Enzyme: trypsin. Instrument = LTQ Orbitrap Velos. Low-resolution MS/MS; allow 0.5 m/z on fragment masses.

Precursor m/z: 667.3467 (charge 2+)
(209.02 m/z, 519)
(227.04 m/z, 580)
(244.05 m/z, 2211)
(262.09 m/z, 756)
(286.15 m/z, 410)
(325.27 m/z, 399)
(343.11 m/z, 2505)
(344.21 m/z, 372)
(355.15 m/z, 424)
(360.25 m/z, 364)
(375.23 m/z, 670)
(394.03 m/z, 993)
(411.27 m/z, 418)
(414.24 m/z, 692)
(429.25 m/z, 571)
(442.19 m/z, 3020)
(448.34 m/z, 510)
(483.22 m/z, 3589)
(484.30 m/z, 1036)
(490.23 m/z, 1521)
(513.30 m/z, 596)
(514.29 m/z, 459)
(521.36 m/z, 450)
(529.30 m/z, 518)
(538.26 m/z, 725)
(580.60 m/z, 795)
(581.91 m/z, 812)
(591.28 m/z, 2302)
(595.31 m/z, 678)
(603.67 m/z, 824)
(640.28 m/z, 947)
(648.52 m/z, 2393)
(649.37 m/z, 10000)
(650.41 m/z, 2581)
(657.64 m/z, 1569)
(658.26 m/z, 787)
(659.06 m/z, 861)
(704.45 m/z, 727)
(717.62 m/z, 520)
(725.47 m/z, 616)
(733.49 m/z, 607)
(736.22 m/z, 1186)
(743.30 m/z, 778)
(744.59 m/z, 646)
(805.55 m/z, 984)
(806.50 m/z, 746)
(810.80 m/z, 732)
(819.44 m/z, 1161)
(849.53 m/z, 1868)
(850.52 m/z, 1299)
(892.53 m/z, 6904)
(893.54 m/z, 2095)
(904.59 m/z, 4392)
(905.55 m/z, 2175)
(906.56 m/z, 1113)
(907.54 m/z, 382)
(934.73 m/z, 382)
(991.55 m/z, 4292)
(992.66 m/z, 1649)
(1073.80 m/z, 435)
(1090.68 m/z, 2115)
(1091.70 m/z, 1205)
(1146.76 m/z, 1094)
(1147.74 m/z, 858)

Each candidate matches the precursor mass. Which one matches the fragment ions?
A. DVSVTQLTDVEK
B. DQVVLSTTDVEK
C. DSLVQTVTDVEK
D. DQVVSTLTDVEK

D
Matched fragment ions of the b and y series: 5 for A, 10 for B, 4 for C and 13 for D.

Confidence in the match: 0.99
Annotation:
| m/z | ion |
|---|---|
| 227.04 | b2-NH3 |
| 244.05 | b2 |
| 325.27 | b3-H2O |
| 343.11 | b3 |
| 375.23 | y3 |
| 414.24 | a4 |
| 442.19 | b4 |
| 490.23 | y4 |
| 529.30 | b5 |
| 591.28 | y5 |
| 704.45 | y6 |
| 725.47 | b7-H2O |
| 743.30 | b7 |
| 805.55 | y7 |
| 892.53 | y8 |
| 893.54 | y8 M+1 |
| 991.55 | y9 |
| 992.66 | y9 M+1 |
| 1090.68 | y10 |
| 1091.70 | y10 M+1 |